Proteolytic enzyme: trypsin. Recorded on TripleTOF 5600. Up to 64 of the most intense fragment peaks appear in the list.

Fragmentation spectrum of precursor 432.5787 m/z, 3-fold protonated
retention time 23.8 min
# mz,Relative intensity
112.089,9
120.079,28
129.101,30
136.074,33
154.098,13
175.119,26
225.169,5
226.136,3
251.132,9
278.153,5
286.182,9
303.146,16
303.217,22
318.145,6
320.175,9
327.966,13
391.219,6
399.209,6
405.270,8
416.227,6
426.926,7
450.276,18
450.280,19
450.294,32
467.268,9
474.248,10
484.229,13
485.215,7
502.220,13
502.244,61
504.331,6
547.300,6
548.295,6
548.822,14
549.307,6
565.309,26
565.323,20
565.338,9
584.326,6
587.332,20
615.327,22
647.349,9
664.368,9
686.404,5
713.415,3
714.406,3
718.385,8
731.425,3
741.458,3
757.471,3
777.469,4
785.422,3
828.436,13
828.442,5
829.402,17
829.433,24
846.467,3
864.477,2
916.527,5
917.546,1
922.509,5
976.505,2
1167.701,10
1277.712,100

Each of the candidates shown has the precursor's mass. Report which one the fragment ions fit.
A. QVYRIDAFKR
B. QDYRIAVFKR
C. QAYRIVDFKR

Pick C, QAYRIVDFKR. b and y ion matches: 5 for A, 4 for B and 9 for C.

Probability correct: 0.99
Interpreted peaks: 112.089 imm(R-NH3), 120.079 imm(F), 136.074 imm(Y), 175.119 y1, 251.132 b4-H2O^2+, 286.182 y2-NH3, 303.217 y2, 320.175 int YR, 450.280 y3, 502.244 b4-NH3, 547.300 y4-H2O, 548.822 y8^2+, 565.309 y4, 584.326 y9^2+, 615.327 b5-NH3, 647.349 y5-NH3, 664.368 y5, 713.415 b6-H2O, 714.406 b6-NH3, 731.425 b6, 777.469 y6, 828.436 b7-H2O, 829.433 b7-NH3, 916.527 y7-NH3, 976.505 b8-NH3